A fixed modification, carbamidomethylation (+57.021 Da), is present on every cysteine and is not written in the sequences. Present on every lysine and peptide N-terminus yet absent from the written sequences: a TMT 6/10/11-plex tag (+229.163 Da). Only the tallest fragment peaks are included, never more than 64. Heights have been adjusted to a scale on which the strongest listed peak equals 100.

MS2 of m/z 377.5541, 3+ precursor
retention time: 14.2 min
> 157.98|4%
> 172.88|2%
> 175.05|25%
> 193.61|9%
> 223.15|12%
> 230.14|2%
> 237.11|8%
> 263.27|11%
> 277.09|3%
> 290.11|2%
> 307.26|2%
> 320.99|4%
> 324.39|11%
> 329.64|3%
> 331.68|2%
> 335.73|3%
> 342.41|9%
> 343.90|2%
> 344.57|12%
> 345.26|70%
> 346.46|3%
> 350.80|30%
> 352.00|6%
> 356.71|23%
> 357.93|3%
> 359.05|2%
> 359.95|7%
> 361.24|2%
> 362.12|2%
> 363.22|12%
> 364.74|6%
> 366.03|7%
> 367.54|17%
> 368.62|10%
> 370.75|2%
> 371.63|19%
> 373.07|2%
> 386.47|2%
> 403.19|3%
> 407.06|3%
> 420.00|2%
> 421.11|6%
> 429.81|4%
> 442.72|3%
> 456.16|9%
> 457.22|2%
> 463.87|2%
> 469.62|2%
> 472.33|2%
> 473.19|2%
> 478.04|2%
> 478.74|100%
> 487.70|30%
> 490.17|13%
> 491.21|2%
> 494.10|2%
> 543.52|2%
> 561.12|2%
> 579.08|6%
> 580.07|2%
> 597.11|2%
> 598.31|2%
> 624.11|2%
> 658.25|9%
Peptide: RSPASIDR, 0.99
Elemental formula: C44[13C]4H84N15[15N]O15; Calculated monoisotopic mass: 1129.6407 Da; Share of listed intensity explained: 35%; Backbone bonds with an ion: 7 of 7; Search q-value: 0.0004; Protein: Signal-induced proliferation-associated 1-like protein 1 (Sipa1l1, Q8C0T5); Organism: Mus musculus; Precursor neutral mass: 1129.640 Da
Peak labels:
> 157.98|4% <n/a>
> 172.88|2% <n/a>
> 175.05|25% <y1>
> 193.61|9% <b1^2>
> 223.15|12% <n/a>
> 230.14|2% <n/a>
> 237.11|8% <n/a>
> 263.27|11% <n/a>
> 277.09|3% <n/a>
> 290.11|2% <y2>
> 307.26|2% <n/a>
> 320.99|4% <n/a>
> 324.39|11% <n/a>
> 329.64|3% <y6^2>
> 331.68|2% <n/a>
> 335.73|3% <n/a>
> 342.41|9% <n/a>
> 343.90|2% <n/a>
> 344.57|12% <n/a>
> 345.26|70% <n/a>
> 346.46|3% <n/a>
> 350.80|30% <n/a>
> 352.00|6% <n/a>
> 356.71|23% <n/a>
> 357.93|3% <n/a>
> 359.05|2% <n/a>
> 359.95|7% <n/a>
> 361.24|2% <n/a>
> 362.12|2% <n/a>
> 363.22|12% <n/a>
> 364.74|6% <n/a>
> 366.03|7% <n/a>
> 367.54|17% <n/a>
> 368.62|10% <n/a>
> 370.75|2% <n/a>
> 371.63|19% <parent-H2O^3>
> 373.07|2% <n/a>
> 386.47|2% <n/a>
> 403.19|3% <y3>
> 407.06|3% <n/a>
> 420.00|2% <n/a>
> 421.11|6% <n/a>
> 429.81|4% <n/a>
> 442.72|3% <n/a>
> 456.16|9% <b2-NH3>
> 457.22|2% <b2-NH3 M+1>
> 463.87|2% <n/a>
> 469.62|2% <n/a>
> 472.33|2% <n/a>
> 473.19|2% <n/a>
> 478.04|2% <n/a>
> 478.74|100% <b7^2>
> 487.70|30% <n/a>
> 490.17|13% <y4>
> 491.21|2% <y4 M+1>
> 494.10|2% <n/a>
> 543.52|2% <n/a>
> 561.12|2% <y5>
> 579.08|6% <n/a>
> 580.07|2% <n/a>
> 597.11|2% <n/a>
> 598.31|2% <n/a>
> 624.11|2% <n/a>
> 658.25|9% <y6>

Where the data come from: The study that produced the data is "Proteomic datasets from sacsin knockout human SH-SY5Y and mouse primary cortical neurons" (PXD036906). The sample was prepared from Mus musculus. Proteins were digested with trypsin. The data were collected using CID fragmentation. Fragment m/z values are accurate only to about 0.5.